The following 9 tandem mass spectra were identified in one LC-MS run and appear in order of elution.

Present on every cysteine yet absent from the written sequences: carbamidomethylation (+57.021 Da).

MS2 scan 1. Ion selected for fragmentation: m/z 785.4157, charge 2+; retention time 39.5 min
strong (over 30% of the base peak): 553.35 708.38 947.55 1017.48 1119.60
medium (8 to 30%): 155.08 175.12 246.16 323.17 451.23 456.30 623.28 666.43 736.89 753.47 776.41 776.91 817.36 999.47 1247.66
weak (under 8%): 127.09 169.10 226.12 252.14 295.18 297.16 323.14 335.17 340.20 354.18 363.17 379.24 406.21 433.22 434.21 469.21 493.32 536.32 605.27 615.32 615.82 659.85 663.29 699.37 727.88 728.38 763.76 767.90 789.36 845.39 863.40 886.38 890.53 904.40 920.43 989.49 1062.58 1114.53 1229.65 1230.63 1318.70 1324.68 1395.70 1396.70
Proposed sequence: PGPAQGDGHSLPPIAR (confidence 0.99)
Precursor mass error: +6.9 ppm; Matched intensity: 94%; Bond coverage: 14 of 15; Protein match: F-box only protein 42 (FBXO42, Q6P3S6); Protein positions: 604-619
Annotation: 553.35 -> y5 | 708.38 -> y14^2 | 947.55 -> y9 | 1119.60 -> y11 | 1017.48 -> b11 | 776.91 -> precursor-17^2 | 736.89 -> y15^2 | 623.28 -> b7 | 776.41 -> precursor-18^2 | 753.47 -> y7 | 175.12 -> y1 | 666.43 -> y6 | 1247.66 -> y12 | 323.17 -> b4 | 999.47 -> b11-18 | 451.23 -> b5 | 817.36 -> b9 | 456.30 -> y4 | 246.16 -> y2 | 155.08 -> b2 | 890.53 -> y8 | 536.32 -> y5-17 | 1062.58 -> y10 | 252.14 -> b3 | 904.40 -> b10 | 295.18 -> a4 | 297.16 -> internal PAQ | 989.49 -> a11 | 699.37 -> y14-18^2 | 434.21 -> b5-17 | 615.82 -> y12-17^2 | 1318.70 -> y13 | 226.12 -> internal GPA | 1396.70 -> b15 M+1 | 1395.70 -> b15 | 886.38 -> b10-18 | 659.85 -> y13^2 | 354.18 -> internal GPAQ | 469.21 -> internal PAQGD | 1230.63 -> y12-17 | 728.38 -> y15-18^2 M+1 | 727.88 -> y15-18^2 | 789.36 -> a9 | 1114.53 -> b12 | 1324.68 -> b14 | 169.10 -> internal PA | 1229.65 -> y12-18 | 615.32 -> y12-18^2 | 379.24 -> internal PPIA | 433.22 -> b5-18 | 605.27 -> b7-18 | 127.09 -> a2

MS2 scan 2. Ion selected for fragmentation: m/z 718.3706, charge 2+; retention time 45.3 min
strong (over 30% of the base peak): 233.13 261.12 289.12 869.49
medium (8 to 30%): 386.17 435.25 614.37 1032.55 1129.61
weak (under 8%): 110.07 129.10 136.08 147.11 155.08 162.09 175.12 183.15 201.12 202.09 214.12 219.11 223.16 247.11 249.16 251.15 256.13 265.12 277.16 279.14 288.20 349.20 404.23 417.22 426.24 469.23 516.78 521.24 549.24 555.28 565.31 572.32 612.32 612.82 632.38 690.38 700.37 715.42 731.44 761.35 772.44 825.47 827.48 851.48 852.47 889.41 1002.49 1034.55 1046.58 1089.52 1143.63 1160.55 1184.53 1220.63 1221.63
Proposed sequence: [+42.0106]-TYPYPGTPITQR (confidence 0.99)
Precursor mass error: +8.6 ppm; Matched intensity: 80%; Bond coverage: 8 of 11; Protein match: F-box only protein 42 (FBXO42, Q6P3S6); Protein positions: 108-119
Annotation: 869.49 -> y8 | 289.12 -> b2-18 | 261.12 -> internal YP | 233.13 -> internal YP-28 | 435.25 -> y8^2 | 1129.61 -> y10 | 386.17 -> b3-18 | 614.37 -> y5 | 1032.55 -> y9 | 772.44 -> y7 | 521.24 -> internal YPYP | 426.24 -> y8-18^2 | 136.08 -> imm Y | 175.12 -> y1 | 256.13 -> internal PGT | 549.24 -> b4-18 | 349.20 -> y6-18^2 | 852.47 -> y8-17 | 851.48 -> y8-18 | 565.31 -> y10^2 | 279.14 -> a2 | 516.78 -> y9^2 | 715.42 -> y6 | 404.23 -> y3 | 155.08 -> internal PG

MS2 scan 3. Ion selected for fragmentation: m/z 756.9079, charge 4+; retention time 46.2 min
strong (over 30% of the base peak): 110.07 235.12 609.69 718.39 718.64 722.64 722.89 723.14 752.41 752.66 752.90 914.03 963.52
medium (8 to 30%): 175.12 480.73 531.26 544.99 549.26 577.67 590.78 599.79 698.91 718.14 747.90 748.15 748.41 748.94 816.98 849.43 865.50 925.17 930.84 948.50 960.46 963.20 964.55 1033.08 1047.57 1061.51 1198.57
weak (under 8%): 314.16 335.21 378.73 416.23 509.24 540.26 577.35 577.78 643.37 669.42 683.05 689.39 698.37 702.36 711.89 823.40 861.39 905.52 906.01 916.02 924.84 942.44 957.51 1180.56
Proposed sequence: HPPEQTNGVHTPPHVASALAGAVSPGALRR (confidence 0.90)
Precursor mass error: +7.4 ppm; Matched intensity: 76%; Bond coverage: 12 of 29; Protein match: F-box only protein 42 (FBXO42, Q6P3S6); Protein positions: 529-558
Annotation: 722.89 -> y29^4 M+1 | 914.03 -> y19^2 | 723.14 -> y29^4 M+2 | 609.69 -> y19^3 | 752.66 -> precursor-17^4 | 752.90 -> precursor-17^4 M+1 | 722.64 -> y29^4 | 235.12 -> b2 | 752.41 -> precursor-18^4 | 110.07 -> imm H | 963.52 -> y29^3 M+1 | 964.55 -> y20^2 | 865.50 -> y18^2 | 930.84 -> y28^3 | 960.46 -> b9 | 599.79 -> b11^2 | 698.91 -> y15^2 | 963.20 -> y29^3 | 549.26 -> b10^2 | 1198.57 -> b11 | 544.99 -> y17^3 | 590.78 -> b11-18^2 | 480.73 -> b9^2 | 175.12 -> y1 | 816.98 -> y17^2 | 1033.08 -> y21^2 | 1180.56 -> b11-18 | 669.42 -> y6 | 905.52 -> y19-17^2 | 335.21 -> y6^2 | 643.37 -> y20^3 | 540.26 -> b10-18^2 | 861.39 -> b8 | 314.16 -> b3-18 | 378.73 -> y7^2

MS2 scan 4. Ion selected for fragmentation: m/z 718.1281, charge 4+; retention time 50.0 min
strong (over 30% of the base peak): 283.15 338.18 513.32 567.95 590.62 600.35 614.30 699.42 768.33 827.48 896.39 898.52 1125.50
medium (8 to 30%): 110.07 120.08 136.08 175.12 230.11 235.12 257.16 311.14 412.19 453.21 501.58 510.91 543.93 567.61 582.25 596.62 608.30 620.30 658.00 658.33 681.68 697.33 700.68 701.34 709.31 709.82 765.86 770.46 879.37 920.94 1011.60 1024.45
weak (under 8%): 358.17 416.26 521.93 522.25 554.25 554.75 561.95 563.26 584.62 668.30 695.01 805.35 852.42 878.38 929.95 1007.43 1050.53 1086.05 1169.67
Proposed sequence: HPPEQTN[+0.9840]GVHTPPHVASALAGAVSPGALR (confidence 0.90); or HPPEQ[+0.9840]TNGVHTPPHVASALAGAVSPGALR (confidence 0.05)
The peaks do not settle the modification site.
Precursor mass error: +7.0 ppm; Matched intensity: 58%; Bond coverage: 16 of 28; Protein match: F-box only protein 42 (FBXO42, Q6P3S6); Protein positions: 529-557
Annotation for the leading candidate: 827.48 -> y9 | 600.35 -> y6 | 898.52 -> y10 | 338.18 -> internal VHT | 513.32 -> y5 | 699.42 -> y7 | 567.95 -> b16^3 M+1 | 510.91 -> b14^3 | 567.61 -> b16^3 | 110.07 -> imm H | 235.12 -> b2 | 596.62 -> b17^3 | 620.30 -> b18^3 | 700.68 -> b21^3 | 658.33 -> b19^3 M+1 | 770.46 -> y8 | 1011.60 -> y11 | 230.11 -> internal QT | 765.86 -> b14^2 | 543.93 -> b15^3 | 257.16 -> y5^2 | 175.12 -> y1 | 658.00 -> b19^3 | 697.33 -> b13^2 | 681.68 -> b20^3 | 920.94 -> b18-18^2 | 1169.67 -> y13 | 805.35 -> b7 | 416.26 -> y4 | 929.95 -> b18^2 | 1086.05 -> b22^2 | 1050.53 -> b21^2

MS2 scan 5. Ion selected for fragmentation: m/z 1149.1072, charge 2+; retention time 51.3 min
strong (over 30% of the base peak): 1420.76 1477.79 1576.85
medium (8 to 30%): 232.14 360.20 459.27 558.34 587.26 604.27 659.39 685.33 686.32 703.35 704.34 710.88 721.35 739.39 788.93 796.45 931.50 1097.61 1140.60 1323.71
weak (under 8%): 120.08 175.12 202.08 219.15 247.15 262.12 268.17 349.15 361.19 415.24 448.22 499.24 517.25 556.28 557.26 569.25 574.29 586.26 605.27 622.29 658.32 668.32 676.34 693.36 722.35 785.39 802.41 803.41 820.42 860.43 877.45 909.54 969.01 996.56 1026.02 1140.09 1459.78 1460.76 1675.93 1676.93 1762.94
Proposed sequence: VFNSSSVVGPPETSLHTVVQGR (confidence 0.99)
Precursor mass error: +8.1 ppm; Matched intensity: 83%; Bond coverage: 19 of 21; Protein match: F-box only protein 42 (FBXO42, Q6P3S6); Protein positions: 664-685
Annotation: 1477.79 -> y14 | 1420.76 -> y13 | 1576.85 -> y15 | 710.88 -> y13^2 | 459.27 -> y4 | 796.45 -> y7 | 739.39 -> y14^2 | 360.20 -> y3 | 704.34 -> b7-17 | 659.39 -> y6 | 1140.60 -> precursor-17^2 | 703.35 -> b7-18 | 1323.71 -> y12 | 232.14 -> y2 | 604.27 -> b6-18 | 788.93 -> y15^2 | 721.35 -> b7 | 1097.61 -> y10 | 558.34 -> y5 | 803.41 -> b8-17 | 996.56 -> y9 | 622.29 -> b6 | 820.42 -> b8 | 361.19 -> b3 | 1460.76 -> y14-17 | 802.41 -> b8-18 | 202.08 -> internal NS | 1762.94 -> y17 | 448.22 -> b4 | 262.12 -> internal FN | 349.15 -> internal FNS | 860.43 -> b9-17 | 247.15 -> b2 | 1676.93 -> y16 M+1 | 693.36 -> a7 | 909.54 -> y8 | 517.25 -> b5-18 | 120.08 -> imm F | 877.45 -> b9 | 175.12 -> y1 | 1675.93 -> y16 | 1459.78 -> y14-18 | 1140.09 -> precursor-18^2 | 219.15 -> a2 | 969.01 -> y19^2

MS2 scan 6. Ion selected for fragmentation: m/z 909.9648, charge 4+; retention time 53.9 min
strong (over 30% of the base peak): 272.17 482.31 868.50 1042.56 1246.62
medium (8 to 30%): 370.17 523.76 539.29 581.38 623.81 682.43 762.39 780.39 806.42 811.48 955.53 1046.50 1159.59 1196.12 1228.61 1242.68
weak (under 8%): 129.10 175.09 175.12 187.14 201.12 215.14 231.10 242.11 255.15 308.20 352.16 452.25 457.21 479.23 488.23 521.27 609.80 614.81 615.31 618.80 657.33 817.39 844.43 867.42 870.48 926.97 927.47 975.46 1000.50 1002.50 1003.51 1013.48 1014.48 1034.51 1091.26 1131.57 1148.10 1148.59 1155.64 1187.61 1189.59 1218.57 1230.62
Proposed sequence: AMSSKGPSASAALSPPLGSSPGSPGSQSLSSGETVPIPR (confidence 0.90)
Precursor mass error: +5.5 ppm; Matched intensity: 77%; Bond coverage: 18 of 38; Protein match: F-box only protein 42 (FBXO42, Q6P3S6); Protein positions: 565-603
Annotation: 482.31 -> y4 | 1042.56 -> y10 | 1246.62 -> b14 | 272.17 -> y2 | 868.50 -> y8 | 955.53 -> y9 | 682.43 -> y6 | 1196.12 -> y25^2 | 1046.50 -> b12 | 581.38 -> y5 | 1228.61 -> b14-18 | 806.42 -> y16^2 | 539.29 -> internal PPLGSS | 1159.59 -> b13 | 811.48 -> y7 | 623.81 -> b14^2 | 1242.68 -> y12 | 523.76 -> b12^2 | 370.17 -> internal PGSQ | 231.10 -> internal ET | 1230.62 -> y26-18^2 | 615.31 -> b14-18^2 M+1 | 1155.64 -> y11 | 927.47 -> y19^2 M+1 | 308.20 -> internal PPL | 255.15 -> y2-17 | 175.12 -> y1 | 975.46 -> b11 | 1187.61 -> y25-17^2 | 242.11 -> internal GPS | 614.81 -> b14-18^2 | 201.12 -> internal LS | 817.39 -> b9 | 457.21 -> internal PGSQS | 479.23 -> b11-18^2 | 488.23 -> b11^2 | 452.25 -> internal PPLGS | 175.09 -> a2 | 926.97 -> y19^2

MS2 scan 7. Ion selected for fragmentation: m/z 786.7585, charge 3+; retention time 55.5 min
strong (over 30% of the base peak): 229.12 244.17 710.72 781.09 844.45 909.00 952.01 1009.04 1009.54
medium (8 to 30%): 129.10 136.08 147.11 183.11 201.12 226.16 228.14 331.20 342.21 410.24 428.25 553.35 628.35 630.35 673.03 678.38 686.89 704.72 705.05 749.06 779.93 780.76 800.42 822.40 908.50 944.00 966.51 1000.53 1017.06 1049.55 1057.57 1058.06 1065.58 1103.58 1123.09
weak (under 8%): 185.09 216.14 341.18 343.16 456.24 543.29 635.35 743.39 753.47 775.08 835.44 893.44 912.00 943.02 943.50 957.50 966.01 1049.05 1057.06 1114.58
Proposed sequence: LDLNSKEWIRPLASGSYPSPK (confidence 0.99)
Precursor mass error: +6.7 ppm; Matched intensity: 91%; Bond coverage: 16 of 20; Protein match: F-box only protein 42 (FBXO42, Q6P3S6); Protein positions: 154-174
Annotation: 244.17 -> y2 | 710.72 -> y19^3 | 844.45 -> y15^2 | 952.01 -> y17^2 | 1009.54 -> y18^2 M+1 | 781.09 -> precursor-17^3 | 229.12 -> b2 | 1009.04 -> y18^2 | 909.00 -> y16^2 M+1 | 428.25 -> y4 | 779.93 -> y14^2 | 749.06 -> y20^3 | 780.76 -> precursor-18^3 | 201.12 -> a2 | 129.10 -> y1-18 | 908.50 -> y16^2 | 226.16 -> y2-18 | 1103.58 -> y11 | 630.35 -> y12^2 | 673.03 -> y18^3 | 1058.06 -> b19^2 | 1000.53 -> y18-17^2 | 1065.58 -> y19^2 | 410.24 -> y4-18 | 966.51 -> b17^2 M+1 | 228.14 -> internal LN | 686.89 -> y13^2 | 1049.55 -> b19-17^2 | 147.11 -> y1 | 628.35 -> b10^2 | 342.21 -> b3 | 136.08 -> imm Y | 944.00 -> y17-17^2 M+1 | 1057.57 -> y19-17^2 M+1 | 800.42 -> b7 | 1123.09 -> y20^2 | 678.38 -> y13-17^2 | 822.40 -> y8 | 331.20 -> y3 | 966.01 -> b17^2 | 893.44 -> y9 | 957.50 -> b17-17^2 | 543.29 -> b5 | 943.02 -> y17-18^2 | 456.24 -> b4 | 943.50 -> y17-17^2 | 1049.05 -> b19-18^2 | 835.44 -> y15-18^2 | 343.16 -> internal DLN | 1057.06 -> y19-17^2 | 216.14 -> internal SK | 185.09 -> internal PS | 1114.58 -> y20-17^2

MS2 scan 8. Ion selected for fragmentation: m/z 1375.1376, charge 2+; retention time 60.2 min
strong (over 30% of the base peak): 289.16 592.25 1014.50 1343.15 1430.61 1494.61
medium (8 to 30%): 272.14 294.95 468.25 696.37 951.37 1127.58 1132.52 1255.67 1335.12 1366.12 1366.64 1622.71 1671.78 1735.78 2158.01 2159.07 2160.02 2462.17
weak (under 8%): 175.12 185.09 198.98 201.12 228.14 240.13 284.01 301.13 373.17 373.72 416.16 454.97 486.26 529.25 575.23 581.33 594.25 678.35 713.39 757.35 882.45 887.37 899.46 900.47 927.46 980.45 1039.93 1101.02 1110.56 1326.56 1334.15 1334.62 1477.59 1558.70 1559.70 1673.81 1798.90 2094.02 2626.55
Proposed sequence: LGSIDLNWDLKPASSSNPM[+15.9949]DGMDNR (confidence 0.90)
Precursor mass error: +4.5 ppm; Matched intensity: 83%; Bond coverage: 10 of 24; Protein match: F-box only protein 42 (FBXO42, Q6P3S6); Protein positions: 497-521
Annotation: 592.25 -> y5 | 1343.15 -> precursor-64^2 | 289.16 -> y2 | 1494.61 -> y14 | 1430.61 -> y14-64 | 1014.50 -> b9 | 1366.64 -> precursor-17^2 | 1735.78 -> y16 | 951.37 -> y8 | 1132.52 -> y20^2 | 1255.67 -> b11 | 1366.12 -> precursor-18^2 | 468.25 -> b5-18 | 1671.78 -> y16-64 | 2158.01 -> b20 | 1127.58 -> b10 | 1622.71 -> y15 | 696.37 -> b7-17 | 272.14 -> y2-17 | 2094.02 -> b20-64 | 1110.56 -> b10-17 | 1798.90 -> b17 | 882.45 -> b8-17 | 887.37 -> y8-64 | 486.26 -> b5 | 713.39 -> b7 | 899.46 -> b8 | 301.13 -> internal NW | 1558.70 -> y15-64 | 581.33 -> b6-18 | 1477.59 -> y14-17 | 175.12 -> y1 | 575.23 -> y5-17 | 373.17 -> internal GSID | 201.12 -> internal SI | 416.16 -> internal NWD | 240.13 -> b3-18 | 228.14 -> internal LN

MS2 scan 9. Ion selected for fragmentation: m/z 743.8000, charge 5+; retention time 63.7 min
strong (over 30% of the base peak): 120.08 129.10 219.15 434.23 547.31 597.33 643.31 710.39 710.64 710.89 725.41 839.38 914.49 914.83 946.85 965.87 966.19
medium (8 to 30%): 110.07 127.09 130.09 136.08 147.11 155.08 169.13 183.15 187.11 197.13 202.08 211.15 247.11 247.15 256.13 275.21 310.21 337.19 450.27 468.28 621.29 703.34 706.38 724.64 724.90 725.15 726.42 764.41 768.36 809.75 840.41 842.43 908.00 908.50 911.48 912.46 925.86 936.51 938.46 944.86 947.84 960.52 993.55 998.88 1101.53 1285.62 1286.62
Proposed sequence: VFNSSSVVGPPETSLHTVVQGRGELIIFGGLM[+15.9949]DKK (confidence 0.90)
Precursor mass error: +5.0 ppm; Matched intensity: 38%; Bond coverage: 9 of 34; Protein match: F-box only protein 42 (FBXO42, Q6P3S6); Protein positions: 664-698
Annotation: 914.83 -> y25^3 M+1 | 120.08 -> imm F | 710.89 -> y13-17^2 M+1 | 946.85 -> y26^3 | 219.15 -> a2 | 710.39 -> y13-17^2 | 965.87 -> y27^3 | 914.49 -> y25^3 | 129.10 -> y1-18 | 247.15 -> b2 | 764.41 -> y7 | 911.48 -> y8 | 998.88 -> y28^3 | 275.21 -> y2 | 130.09 -> y1-17 | 703.34 -> b7-18 | 147.11 -> y1 | 187.11 -> y3-17^2 | 110.07 -> imm H | 960.52 -> b19-18^2

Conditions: Species: Homo sapiens. Protein cleavage by trypsin. Fragmentation method: HCD.